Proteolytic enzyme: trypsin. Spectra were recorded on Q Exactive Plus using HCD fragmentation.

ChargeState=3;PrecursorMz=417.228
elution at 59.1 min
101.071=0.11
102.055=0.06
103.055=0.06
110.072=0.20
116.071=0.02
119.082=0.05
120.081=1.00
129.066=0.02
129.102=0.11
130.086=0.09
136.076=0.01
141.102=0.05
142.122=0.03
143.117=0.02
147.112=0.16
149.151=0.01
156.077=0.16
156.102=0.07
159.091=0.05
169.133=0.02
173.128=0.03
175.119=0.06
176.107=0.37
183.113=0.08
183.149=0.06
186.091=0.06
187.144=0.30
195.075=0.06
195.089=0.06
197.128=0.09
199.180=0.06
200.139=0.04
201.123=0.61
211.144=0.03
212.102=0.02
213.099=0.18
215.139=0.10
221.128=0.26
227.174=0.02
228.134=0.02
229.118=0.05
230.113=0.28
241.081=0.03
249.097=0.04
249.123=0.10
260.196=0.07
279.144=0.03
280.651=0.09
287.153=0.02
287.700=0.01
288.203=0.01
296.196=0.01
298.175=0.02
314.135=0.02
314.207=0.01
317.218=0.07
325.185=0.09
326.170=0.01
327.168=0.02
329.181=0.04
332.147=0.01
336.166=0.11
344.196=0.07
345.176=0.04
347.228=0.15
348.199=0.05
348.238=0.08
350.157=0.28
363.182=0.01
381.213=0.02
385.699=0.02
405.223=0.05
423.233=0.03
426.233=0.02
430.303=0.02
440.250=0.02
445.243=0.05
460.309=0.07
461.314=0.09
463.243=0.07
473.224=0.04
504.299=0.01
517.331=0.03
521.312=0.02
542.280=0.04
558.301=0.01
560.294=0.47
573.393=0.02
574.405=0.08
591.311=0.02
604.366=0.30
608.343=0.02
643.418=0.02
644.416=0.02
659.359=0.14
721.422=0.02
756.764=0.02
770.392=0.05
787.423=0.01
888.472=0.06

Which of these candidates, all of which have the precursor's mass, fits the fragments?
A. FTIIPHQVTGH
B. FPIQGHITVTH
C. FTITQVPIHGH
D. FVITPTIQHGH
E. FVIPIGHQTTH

Best fit: C
Matched b and y ions: 4 for A, 2 for B, 11 for C, 4 for D and 2 for E.

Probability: 99%
Peak labels:
156.077	y1
213.099	y2
350.157	y3
463.243	y4
560.294	y5
280.651	y5 2+
659.359	y6
888.472	y8
249.123	b2
591.311	b5
787.423	b7
195.089	y2-H2O
332.147	y3-H2O
770.392	y7-NH3
385.699	y7-NH3 2+
344.196	b3-H2O
445.243	b4-H2O
221.128	a2
325.185	internal QVP
329.181	internal TQV
405.223	internal PIHG
426.233	internal TQVP
101.071	Q immonium
110.072	H immonium
120.081	F immonium